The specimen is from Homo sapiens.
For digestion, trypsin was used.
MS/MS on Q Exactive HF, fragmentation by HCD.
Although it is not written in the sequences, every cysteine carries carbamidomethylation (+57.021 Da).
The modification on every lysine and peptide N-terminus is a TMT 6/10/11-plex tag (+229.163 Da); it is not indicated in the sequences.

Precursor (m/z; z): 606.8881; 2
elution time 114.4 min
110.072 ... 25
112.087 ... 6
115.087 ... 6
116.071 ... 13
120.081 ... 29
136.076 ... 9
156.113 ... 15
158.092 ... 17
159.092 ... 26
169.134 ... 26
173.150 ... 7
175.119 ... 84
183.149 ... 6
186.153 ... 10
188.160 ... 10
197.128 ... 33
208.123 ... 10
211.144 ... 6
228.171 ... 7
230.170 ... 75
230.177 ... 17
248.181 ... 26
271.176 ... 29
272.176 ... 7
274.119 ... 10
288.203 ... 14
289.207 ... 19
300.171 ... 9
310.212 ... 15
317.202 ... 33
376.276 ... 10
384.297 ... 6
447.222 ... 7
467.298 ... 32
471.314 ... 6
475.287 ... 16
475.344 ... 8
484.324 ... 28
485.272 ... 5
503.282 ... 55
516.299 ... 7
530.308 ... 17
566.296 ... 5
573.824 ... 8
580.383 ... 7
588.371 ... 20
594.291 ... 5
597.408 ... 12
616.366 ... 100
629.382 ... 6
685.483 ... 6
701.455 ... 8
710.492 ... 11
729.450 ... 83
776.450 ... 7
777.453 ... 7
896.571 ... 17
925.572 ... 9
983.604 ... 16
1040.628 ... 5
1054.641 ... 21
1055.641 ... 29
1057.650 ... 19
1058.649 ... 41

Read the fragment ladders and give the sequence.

Neutral mass 1211.762 Da (precursor m/z 606.8881, 2+).

y series, C-terminal end first, starting from the mass of water plus a proton (19.018):
y1 175.119: +156.101 = R
y2 288.203: +113.084 = L/I
y4 484.324: +196.121 = a gap (could be P + V, in either order)
y5 597.408: +113.084 = L/I
y6 710.492: +113.084 = L/I
y7 896.571: +186.079 = W
The last y ion falls 316.20 short of MH+, which corresponds to S with the terminal +229.16

b series, read from the N-terminus, starting from a proton (1.007):
b1 317.202: +316.195 = S with the terminal +229.16
b2 503.282: +186.080 = W
b3 616.366: +113.084 = L/I
b4 729.450: +113.084 = L/I
b6 925.572: +196.122 = a gap (could be P + V, in either order)
From the last b ion to the whole peptide (MH+, less water): 269.19 = a gap (could be L/I + R, in either order)

Together the steps give SWLL<196.122>LR, with each open stretch written as its mass. L = Leu or Ile.

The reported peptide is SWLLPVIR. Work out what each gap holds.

196.122 = PV (calculated 196.121)
Its calculated mass is 1211.759 Da, and the precursor gives 1211.762.

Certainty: very strong
Annotation:
mz,ion
175.119,y(1)
288.203,y(2)
484.324,y(4)
597.408,y(5)
710.492,y(6)
896.571,y(7)
317.202,b(1)
503.282,b(2)
616.366,b(3)
729.450,b(4)
925.572,b(6)
158.092,y(1)-NH3
271.176,y(2)-NH3
467.298,y(4)-NH3
580.383,y(5)-NH3
485.272,b(2)-H2O
289.207,a(1)
475.287,a(2)
588.371,a(3)
701.455,a(4)
169.134,internal PV-CO
183.149,internal LP-CO
197.128,internal PV
211.144,internal LP
272.176,internal WL-CO
300.171,internal WL
310.212,internal LPV
112.087,Imm-R-NH3
159.092,Imm-W
230.170,tag ion